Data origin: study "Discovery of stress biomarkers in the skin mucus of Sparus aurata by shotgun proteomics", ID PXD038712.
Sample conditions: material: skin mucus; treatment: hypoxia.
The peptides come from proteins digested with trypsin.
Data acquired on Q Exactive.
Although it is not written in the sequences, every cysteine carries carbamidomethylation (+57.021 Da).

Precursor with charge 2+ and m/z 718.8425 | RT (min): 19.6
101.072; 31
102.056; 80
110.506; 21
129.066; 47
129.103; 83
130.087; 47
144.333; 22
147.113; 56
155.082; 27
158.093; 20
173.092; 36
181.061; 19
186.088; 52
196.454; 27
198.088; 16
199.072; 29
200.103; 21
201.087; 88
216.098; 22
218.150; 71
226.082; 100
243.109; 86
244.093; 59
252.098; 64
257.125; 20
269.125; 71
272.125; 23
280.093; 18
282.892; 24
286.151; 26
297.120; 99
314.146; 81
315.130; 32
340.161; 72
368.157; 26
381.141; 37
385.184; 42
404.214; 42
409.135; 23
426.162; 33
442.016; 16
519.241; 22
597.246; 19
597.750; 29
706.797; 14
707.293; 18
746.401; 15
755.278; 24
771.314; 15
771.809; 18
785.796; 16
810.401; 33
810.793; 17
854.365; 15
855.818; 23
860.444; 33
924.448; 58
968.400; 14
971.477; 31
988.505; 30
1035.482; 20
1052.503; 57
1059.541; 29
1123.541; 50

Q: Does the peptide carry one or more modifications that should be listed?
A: Affirmative: oxidation on M11.

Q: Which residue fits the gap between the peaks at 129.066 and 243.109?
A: Gap: 114.043 | Match: asparagine (N) | Residue mass: 114.043

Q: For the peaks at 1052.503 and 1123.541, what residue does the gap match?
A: The step is 71.038; alanine (A) has residue mass 71.037 and matches it.

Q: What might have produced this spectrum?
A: GANAAQNSSQM(ox)TLK
Probability: 0.99

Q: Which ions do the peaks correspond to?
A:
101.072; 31 a2
102.056; 80 ?
110.506; 21 ?
129.066; 47 b2
129.103; 83 y1-H2O
130.087; 47 y1-NH3
144.333; 22 ?
147.113; 56 y1
155.082; 27 ?
158.093; 20 ?
173.092; 36 ?
181.061; 19 ?
186.088; 52 ?
196.454; 27 ?
198.088; 16 ?
199.072; 29 ?
200.103; 21 ?
201.087; 88 ?
216.098; 22 ?
218.150; 71 ?
226.082; 100 b3-NH3
243.109; 86 b3
244.093; 59 ?
252.098; 64 ?
257.125; 20 ANA internal
269.125; 71 ?
272.125; 23 ?
280.093; 18 ?
282.892; 24 ?
286.151; 26 a4
297.120; 99 b4-NH3
314.146; 81 b4
315.130; 32 ?
340.161; 72 ?
368.157; 26 b5-NH3
381.141; 37 ?
385.184; 42 b5
404.214; 42 ?
409.135; 23 ?
426.162; 33 ?
442.016; 16 ?
519.241; 22 ?
597.246; 19 ?
597.750; 29 ?
706.797; 14 ?
707.293; 18 ?
746.401; 15 y7-CH4SO
755.278; 24 ?
771.314; 15 ?
771.809; 18 ?
785.796; 16 ?
810.401; 33 y7
810.793; 17 ?
854.365; 15 ?
855.818; 23 ?
860.444; 33 y8-CH4SO
924.448; 58 y8
968.400; 14 ?
971.477; 31 ?
988.505; 30 y9-CH4SO
1035.482; 20 y9-NH3
1052.503; 57 y9
1059.541; 29 y10-CH4SO
1123.541; 50 y10

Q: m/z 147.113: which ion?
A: The peak at m/z 147.113 is y1: the last residue (K), charge 1+.